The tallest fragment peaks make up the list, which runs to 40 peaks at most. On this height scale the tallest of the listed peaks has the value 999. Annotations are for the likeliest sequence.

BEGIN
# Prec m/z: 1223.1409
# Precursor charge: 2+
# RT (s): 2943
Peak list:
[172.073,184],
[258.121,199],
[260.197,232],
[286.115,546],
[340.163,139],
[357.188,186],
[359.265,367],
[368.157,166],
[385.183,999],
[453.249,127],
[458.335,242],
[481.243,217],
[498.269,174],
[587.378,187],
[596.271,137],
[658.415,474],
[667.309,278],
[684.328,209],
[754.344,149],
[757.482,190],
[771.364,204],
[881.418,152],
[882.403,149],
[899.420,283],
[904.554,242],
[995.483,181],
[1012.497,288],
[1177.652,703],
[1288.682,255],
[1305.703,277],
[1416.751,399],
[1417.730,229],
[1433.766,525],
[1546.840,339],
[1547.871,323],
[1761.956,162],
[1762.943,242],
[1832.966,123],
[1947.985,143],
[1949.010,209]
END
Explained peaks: y2+ +LK 260.197, y3+ +V 359.265, y4+ +V 458.335, y5+ +E 587.378, y6+ +A 658.415, y7+ +V 757.482, y8+ +F 904.554, y11+ +GTD 1177.652, y12+ +Q 1305.703, y13+ +Q 1433.766, y14+ +I 1546.840, y16+ +SQ 1761.956, y17+ +A 1832.966, y18+ +D 1947.985, b2+ +NG 172.073, b3+ +N 286.115, b4+ +V 385.183, b5+ +I 498.269, b7+ +DA 684.328, b8+ +S 771.364, b9+ +Q 899.420, b10+ +I 1012.497, y12-NH3+ 1288.682, y13-NH3+ 1416.751, b4-NH3+ 368.157, b5-NH3+ 481.243, b6-NH3+ 596.271, b7-NH3+ 667.309, b8-NH3+ 754.344, b9-H2O+ 881.418, b9-NH3+ 882.403, b10-NH3+ 995.483, a3+ 258.121, a4+ 357.188
Rank 1: NGNVIDASQIQQGTDFVAEVVLK
Confidence: 99%
Mods: none
Elemental formula: C106H173N29O37
Calculated mass: 2444.2547 Da
Error: +5.1 ppm
Explained intensity: 88%
Bonds covered: 18 of 22
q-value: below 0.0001
Source protein: Alpha-2-macroglobulin domain protein (Celly_1124, F0RFK4)
Protein positions: 1712-1734
Species: Cellulophaga lytica

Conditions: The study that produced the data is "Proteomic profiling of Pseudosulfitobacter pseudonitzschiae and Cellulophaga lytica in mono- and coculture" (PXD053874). Species listed for the study: Cellulophaga lytica and Pseudosulfitobacter pseudonitzschiae. The sample: material: cells from agar colonies; medium: RMAR agar (1.2% agar). The proteins underwent trypsin digestion. Instrument used: Orbitrap Exploris 480. Fragmentation used: HCD.